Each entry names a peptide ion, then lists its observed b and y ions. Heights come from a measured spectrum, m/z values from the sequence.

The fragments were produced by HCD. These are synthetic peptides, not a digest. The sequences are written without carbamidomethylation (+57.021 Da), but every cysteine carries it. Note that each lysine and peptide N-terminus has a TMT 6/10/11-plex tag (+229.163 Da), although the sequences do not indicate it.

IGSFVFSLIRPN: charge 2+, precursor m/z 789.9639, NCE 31
230.114 = 25 y2
343.254 = 42 b1
386.215 = 6 y3
400.276 = 10 b2
487.308 = 11 b3
499.299 = 2 y4
612.383 = 3 y5
634.376 = 17 b4
675.411 = 100 b10^2
699.415 = 7 y6
723.937 = 11 b11^2
733.445 = 42 b5
846.483 = 12 y7
880.513 = 10 b6
945.552 = 8 y8
967.545 = 9 b7
1080.629 = 10 b8
1092.620 = 4 y9
1179.652 = 5 y10
1193.713 = 6 b9
1236.674 = 22 y11

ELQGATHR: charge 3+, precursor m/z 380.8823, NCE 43
156.593 = 9 y2^2
175.119 = 60 y1
207.116 = 3 y3^2
312.178 = 18 y2
359.213 = 100 b1
413.226 = 16 y3
472.297 = 32 b2
484.263 = 4 y4
541.284 = 17 y5
600.355 = 6 b3
657.377 = 7 b4

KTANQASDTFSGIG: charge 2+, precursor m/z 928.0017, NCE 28
189.123 = 3 y2
246.145 = 1 y3
333.177 = 3 y4
480.245 = 3 y5
580.345 = 9 b7^2
581.293 = 1 y6
587.428 = 7 b1
637.859 = 73 b8^2
688.383 = 55 b9^2
759.513 = 3 b3
761.917 = 54 b10^2
805.433 = 57 b11^2
833.944 = 100 b12^2
873.556 = 4 b4
890.486 = 66 b13^2
1001.614 = 5 b5
1072.651 = 6 b6
1159.684 = 3 b7
1274.710 = 5 b8
1375.758 = 3 b9
1522.827 = 1 b10

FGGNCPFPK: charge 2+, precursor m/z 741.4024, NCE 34
376.276 = 9 y1
377.239 = 19 b1
434.260 = 9 b2
473.328 = 100 y2
491.282 = 7 b3
605.324 = 18 b4
620.397 = 9 y3
717.450 = 32 y4
765.355 = 28 b5
862.408 = 3 b6
877.480 = 6 y5
991.523 = 2 y6
1009.476 = 18 b7
1048.545 = 3 y7
1105.566 = 7 y8

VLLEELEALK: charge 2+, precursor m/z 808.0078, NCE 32
329.239 = 100 b1
376.276 = 79 y1
442.323 = 82 b2
489.360 = 40 y2
555.407 = 64 b3
560.397 = 66 y3
684.449 = 54 b4
689.440 = 46 y4
802.524 = 43 y5
813.492 = 63 b5
926.576 = 39 b6
931.566 = 49 y6
1055.619 = 59 b7
1060.609 = 60 y7
1126.656 = 50 b8
1173.693 = 54 y8
1239.740 = 31 b9
1286.777 = 77 y9

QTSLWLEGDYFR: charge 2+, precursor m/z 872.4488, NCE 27
175.119 = 21 y1
322.187 = 4 y2
358.229 = 38 b1
459.276 = 16 b2
485.251 = 100 y3
546.308 = 12 b3
600.278 = 3 y4
657.299 = 40 y5
659.393 = 24 b4
786.342 = 9 y6
845.472 = 23 b5
899.426 = 13 y7
958.556 = 18 b6
1085.505 = 15 y8
1087.599 = 26 b7
1198.589 = 5 y9
1259.647 = 38 b9
1285.621 = 9 y10
1386.669 = 14 y11
1422.710 = 5 b10
1569.779 = 5 b11

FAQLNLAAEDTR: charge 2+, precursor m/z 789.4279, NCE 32
175.119 = 8 y1
276.167 = 100 y2
377.239 = 16 b1
391.194 = 6 y3
448.276 = 11 b2
520.236 = 1 y4
576.334 = 17 b3
591.273 = 3 y5
662.310 = 4 y6
689.418 = 10 b4
775.394 = 3 y7
803.461 = 18 b5
889.437 = 7 y8
916.545 = 11 b6
987.582 = 11 b7
1002.521 = 6 y9
1058.620 = 6 b8
1130.580 = 6 y10
1187.662 = 5 b9
1201.617 = 14 y11
1302.689 = 31 b10
1403.737 = 3 b11

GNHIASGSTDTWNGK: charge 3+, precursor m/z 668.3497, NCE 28
269.650 = 25 b3^2
326.192 = 22 b4^2
361.711 = 33 b5^2
367.213 = 4 y4^2
376.276 = 10 y1
401.235 = 4 b2
405.227 = 12 b6^2
417.737 = 4 y5^2
433.297 = 72 y2
433.738 = 13 b7^2
477.254 = 18 b8^2
527.778 = 8 b9^2
538.294 = 41 b3
547.340 = 100 y3
585.291 = 68 b10^2
635.815 = 54 b11^2
651.378 = 21 b4
676.836 = 4 y11^2
722.415 = 13 b5
728.855 = 14 b12^2
733.419 = 48 y4
785.876 = 14 b13^2
809.447 = 5 b6
814.387 = 5 b14^2
834.467 = 23 y5
866.468 = 3 b7
949.494 = 15 y6
953.500 = 4 b8
1050.542 = 10 y7
1137.574 = 5 y8
1169.575 = 7 b10
1194.595 = 5 y9
1270.623 = 7 b11
1281.627 = 10 y10
1352.664 = 9 y11

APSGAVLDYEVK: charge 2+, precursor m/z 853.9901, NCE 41
301.207 = 100 b1
376.276 = 73 y1
398.260 = 5 b2
475.344 = 48 y2
485.292 = 8 b3
542.314 = 22 b4
604.387 = 20 y3
613.351 = 55 b5
712.419 = 31 b6
767.450 = 50 y4
825.503 = 8 b7
882.477 = 20 y5
940.530 = 38 b8
995.561 = 17 y6
1094.630 = 5 y7
1103.593 = 6 b9
1165.667 = 2 y8
1222.688 = 3 y9
1232.636 = 8 b10
1309.720 = 3 y10
1331.704 = 1 b11
1406.773 = 9 y11